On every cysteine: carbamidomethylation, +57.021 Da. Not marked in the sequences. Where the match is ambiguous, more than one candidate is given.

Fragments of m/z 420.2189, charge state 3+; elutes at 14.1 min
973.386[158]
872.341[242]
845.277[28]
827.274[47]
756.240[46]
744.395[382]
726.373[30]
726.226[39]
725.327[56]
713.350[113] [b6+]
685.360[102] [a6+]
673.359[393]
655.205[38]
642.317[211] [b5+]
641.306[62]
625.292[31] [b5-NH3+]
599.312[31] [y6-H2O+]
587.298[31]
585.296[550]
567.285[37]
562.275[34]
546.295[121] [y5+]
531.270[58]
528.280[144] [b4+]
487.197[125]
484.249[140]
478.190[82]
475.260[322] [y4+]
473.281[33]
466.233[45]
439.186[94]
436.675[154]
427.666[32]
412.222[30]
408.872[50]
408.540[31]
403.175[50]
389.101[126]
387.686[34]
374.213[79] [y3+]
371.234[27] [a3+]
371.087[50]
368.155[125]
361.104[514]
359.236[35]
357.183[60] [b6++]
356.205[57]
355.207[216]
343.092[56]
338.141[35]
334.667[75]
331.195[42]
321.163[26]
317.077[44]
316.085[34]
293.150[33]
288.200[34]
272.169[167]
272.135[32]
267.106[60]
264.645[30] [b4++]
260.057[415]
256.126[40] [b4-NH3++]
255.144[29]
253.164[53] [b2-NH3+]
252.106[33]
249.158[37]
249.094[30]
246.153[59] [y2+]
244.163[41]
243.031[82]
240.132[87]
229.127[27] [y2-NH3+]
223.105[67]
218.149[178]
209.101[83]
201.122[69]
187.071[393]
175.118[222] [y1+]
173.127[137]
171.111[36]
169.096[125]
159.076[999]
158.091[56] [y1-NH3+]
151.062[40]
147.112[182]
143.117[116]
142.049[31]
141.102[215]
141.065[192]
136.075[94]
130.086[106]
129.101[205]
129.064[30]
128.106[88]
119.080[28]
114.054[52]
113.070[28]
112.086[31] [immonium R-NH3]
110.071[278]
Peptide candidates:
#1 LREENAATQAR, 0.90
PTMs: none | Calculated monoisotopic mass: 1257.6426 Da | Error: -6.1 ppm | Explained intensity: 16% | Cleavages seen: 7 of 10 | Species: Homo sapiens | Neutral mass: 1257.635 Da | Stretches of unproven order: L1-E4

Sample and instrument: The sample under study is from Homo sapiens. Sample details: strain: A549; material: cell lysate immunoprecipitate; extract: anti-FLAG immunoprecipitation. Protein cleavage by trypsin. The peptide ions were fragmented by HCD; the mass spectrometer was Orbitrap Exploris 480.